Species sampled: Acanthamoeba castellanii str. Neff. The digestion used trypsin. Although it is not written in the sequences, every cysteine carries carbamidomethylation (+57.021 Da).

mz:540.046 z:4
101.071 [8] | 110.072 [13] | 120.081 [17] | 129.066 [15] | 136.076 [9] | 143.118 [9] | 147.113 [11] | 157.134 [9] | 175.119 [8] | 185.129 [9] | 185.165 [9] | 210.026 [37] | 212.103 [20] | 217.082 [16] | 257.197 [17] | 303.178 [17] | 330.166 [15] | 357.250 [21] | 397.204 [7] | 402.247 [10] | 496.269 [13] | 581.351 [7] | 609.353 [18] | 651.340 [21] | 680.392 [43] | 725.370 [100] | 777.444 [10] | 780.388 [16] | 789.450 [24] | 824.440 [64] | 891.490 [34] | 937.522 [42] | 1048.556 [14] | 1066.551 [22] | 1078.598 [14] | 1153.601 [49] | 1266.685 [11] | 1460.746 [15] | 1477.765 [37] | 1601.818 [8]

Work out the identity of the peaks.
101.071 (internal GA-CO), 110.072 (imm. H), 129.066 (internal GA), 157.134 (internal IA-CO), 175.119 (y1), 185.129 (internal IA), 212.103 (internal PN), 217.082 (internal SE), 303.178 (y3), 330.166 (internal LSE), 397.204 (b3), 402.247 (y4), 496.269 (b4), 609.353 (b5), 680.392 (b6), 725.370 (y7), 777.444 (b7), 824.440 (y8), 891.490 (b8), 937.522 (y9), 1048.556 (y10-H2O), 1066.551 (y10), 1153.601 (y11), 1266.685 (y12), 1460.746 (y14-NH3), 1477.765 (y14), 1601.818 (b15-NH3)

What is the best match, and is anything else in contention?
KMHVIAPNLSELVGEHVGAR
Chance of being right: 99%